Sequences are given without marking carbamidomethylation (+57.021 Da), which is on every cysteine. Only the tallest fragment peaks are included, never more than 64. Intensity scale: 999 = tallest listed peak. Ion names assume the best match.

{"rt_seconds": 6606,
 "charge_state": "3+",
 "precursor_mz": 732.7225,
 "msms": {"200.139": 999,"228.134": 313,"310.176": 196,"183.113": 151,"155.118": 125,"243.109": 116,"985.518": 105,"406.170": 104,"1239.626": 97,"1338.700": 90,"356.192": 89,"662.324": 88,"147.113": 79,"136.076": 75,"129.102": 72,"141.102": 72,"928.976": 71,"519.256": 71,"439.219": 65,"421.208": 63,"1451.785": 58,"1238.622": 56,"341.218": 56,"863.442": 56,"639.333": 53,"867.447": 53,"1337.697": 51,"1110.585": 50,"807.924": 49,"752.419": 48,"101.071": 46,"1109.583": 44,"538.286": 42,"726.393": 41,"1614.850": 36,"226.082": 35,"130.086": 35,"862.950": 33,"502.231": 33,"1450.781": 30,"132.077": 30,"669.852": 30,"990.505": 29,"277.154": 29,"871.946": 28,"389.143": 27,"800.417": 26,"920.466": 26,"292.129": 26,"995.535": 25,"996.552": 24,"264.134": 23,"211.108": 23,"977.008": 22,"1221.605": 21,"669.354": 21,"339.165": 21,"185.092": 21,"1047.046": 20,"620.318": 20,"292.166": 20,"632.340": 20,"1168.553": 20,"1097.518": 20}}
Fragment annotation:
101.071  imm Q
129.102  y1-H2O
130.086  y1-NH3
136.076  imm Y
147.113  y1
200.139  a2
211.108  b2-NH3
228.134  b2
243.109  internal NQ
264.134  internal QY-CO
277.154  internal YL
292.129  internal QY
292.166  y2-H2O
310.176  y2
341.218  b3
356.192  internal LNQ
406.170  internal NQY
421.208  y3-H2O
439.219  y3
519.256  internal LNQY
538.286  y4
639.333  y5
669.354  y11++
669.852  y11++ isotope
752.419  y6
862.950  y14-NH3++
867.447  y7
995.535  y8
1109.583  y9
1110.585  y9 isotope
1221.605  y10-NH3
1238.622  y10
1337.697  y11
1450.781  y12
Likeliest peptide: NILNQYLVENKDLTVEYK [0.99]
Modifications: none
Theoretical neutral mass: 2195.1474 Da
Explained intensity: 68%
Bonds covered: 14 of 17
Protein match: Translocon-associated protein subunit beta (DPMN_114027, A0A9D4KIL4)
Protein positions: 33-50
Precursor neutral mass: 2195.146 Da

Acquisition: Organism: Dreissena rostriformis bugensis. Sample conditions: material: digestive gland. Cleavage enzyme: trypsin. Analysis was carried out on Q Exactive HF-X.